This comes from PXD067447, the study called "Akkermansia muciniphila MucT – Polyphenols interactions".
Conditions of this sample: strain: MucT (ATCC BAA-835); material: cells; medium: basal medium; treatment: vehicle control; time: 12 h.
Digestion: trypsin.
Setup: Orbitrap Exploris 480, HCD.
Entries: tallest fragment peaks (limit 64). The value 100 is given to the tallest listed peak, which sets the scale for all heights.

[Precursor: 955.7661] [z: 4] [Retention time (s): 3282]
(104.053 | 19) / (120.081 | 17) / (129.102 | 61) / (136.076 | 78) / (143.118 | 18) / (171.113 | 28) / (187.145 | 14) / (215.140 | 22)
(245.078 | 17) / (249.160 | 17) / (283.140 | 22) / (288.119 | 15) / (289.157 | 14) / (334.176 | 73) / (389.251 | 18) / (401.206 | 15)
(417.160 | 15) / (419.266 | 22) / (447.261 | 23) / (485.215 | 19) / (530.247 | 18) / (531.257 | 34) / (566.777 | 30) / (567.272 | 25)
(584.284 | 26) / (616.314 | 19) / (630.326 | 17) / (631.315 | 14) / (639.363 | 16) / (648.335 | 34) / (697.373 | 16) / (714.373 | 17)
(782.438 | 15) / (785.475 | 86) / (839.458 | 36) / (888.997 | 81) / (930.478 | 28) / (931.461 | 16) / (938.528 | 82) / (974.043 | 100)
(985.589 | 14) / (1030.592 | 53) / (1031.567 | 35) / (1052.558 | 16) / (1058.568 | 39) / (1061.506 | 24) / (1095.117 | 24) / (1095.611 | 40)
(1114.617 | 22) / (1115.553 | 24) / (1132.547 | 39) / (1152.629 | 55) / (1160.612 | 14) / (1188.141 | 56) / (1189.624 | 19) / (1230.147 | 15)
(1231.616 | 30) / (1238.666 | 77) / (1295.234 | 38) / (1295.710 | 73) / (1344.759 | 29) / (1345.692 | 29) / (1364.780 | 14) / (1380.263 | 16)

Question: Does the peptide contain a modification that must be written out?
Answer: No.

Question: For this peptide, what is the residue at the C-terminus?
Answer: K (lysine).

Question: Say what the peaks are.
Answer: 104.053 imm(M), 129.102 y1-18, 136.076 imm(Y), 143.118 a2, 171.113 b2, 187.145 int. LT-28, 215.140 int. LT, 245.078 int. DE, 283.140 int. NPA, 288.119 int. TAD, 334.176 b3, 389.251 y3, 401.206 int. LTAD, 417.160 int. TADE, 419.266 a4, 447.261 b4, 485.215 int. PANMA, 584.284 int. PANMAV, 630.326 b6-18, 631.315 b6-17, 639.363 int. PWLNK, 648.335 b6, 782.438 y14(2+), 785.475 y6, 839.458 y15(2+), 888.997 y16(2+), 930.478 b9, 938.528 y17(2+), 974.043 y18(2+), 985.589 y8, 1030.592 y19(2+), 1061.506 b10, 1095.117 y20(2+), 1095.611 y20(2+)+i, 1114.617 y9, 1132.547 b11, 1152.629 y21(2+), 1188.141 y22(2+), 1230.147 y23-17(2+), 1231.616 b12, 1238.666 y23(2+), 1364.780 y11, 1380.263 y26(2+)

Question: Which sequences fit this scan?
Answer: VAYISNPANMAVLTADELAVVNGAAHIESIPWLNKK
Probability: 0.90